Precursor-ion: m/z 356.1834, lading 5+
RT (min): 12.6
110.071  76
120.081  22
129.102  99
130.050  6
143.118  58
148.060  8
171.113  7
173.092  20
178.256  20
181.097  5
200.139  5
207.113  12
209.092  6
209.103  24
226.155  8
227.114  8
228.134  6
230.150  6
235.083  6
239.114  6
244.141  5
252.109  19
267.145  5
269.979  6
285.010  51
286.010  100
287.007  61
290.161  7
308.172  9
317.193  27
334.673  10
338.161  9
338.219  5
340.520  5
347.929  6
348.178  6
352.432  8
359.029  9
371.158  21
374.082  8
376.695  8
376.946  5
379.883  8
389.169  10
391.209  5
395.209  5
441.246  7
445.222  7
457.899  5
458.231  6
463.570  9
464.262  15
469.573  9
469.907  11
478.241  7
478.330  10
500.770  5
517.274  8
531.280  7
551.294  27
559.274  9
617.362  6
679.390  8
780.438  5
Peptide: GLHNHHTTKSFSRTPG
Estimated probability: 85%
Alternative assignments: nothing close
Chemical formula: C76H117N27O23 | Precursor mass error: -0.5 ppm | Cleavages seen: 5 of 15 | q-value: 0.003 | Termini: one end was not made by the enzyme | Order not shown by the fragments: G1-L2, N4-H5, H6-F11, S12-T14, P15-G16
Marked peaks:
m/z 110.07: H immonium
m/z 120.08: F immonium
m/z 143.12: a2
m/z 171.11: b2
m/z 173.09: y2
m/z 207.11: y4-17^2
m/z 290.16: b3-18
m/z 308.17: b3
m/z 389.17: internal HNH
m/z 391.21: internal FSR
m/z 478.24: internal SFSR
m/z 517.27: y5
m/z 531.28: a5
m/z 559.27: b5

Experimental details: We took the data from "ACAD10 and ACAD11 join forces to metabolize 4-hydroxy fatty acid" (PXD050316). The sample originates from Homo sapiens. Experimental condition: material: cell lysate affinity pull-down; extract: anti-HA pull-down. Digested with Glu-C. Instrument used: Orbitrap Fusion Lumos. Fragmentation used: HCD.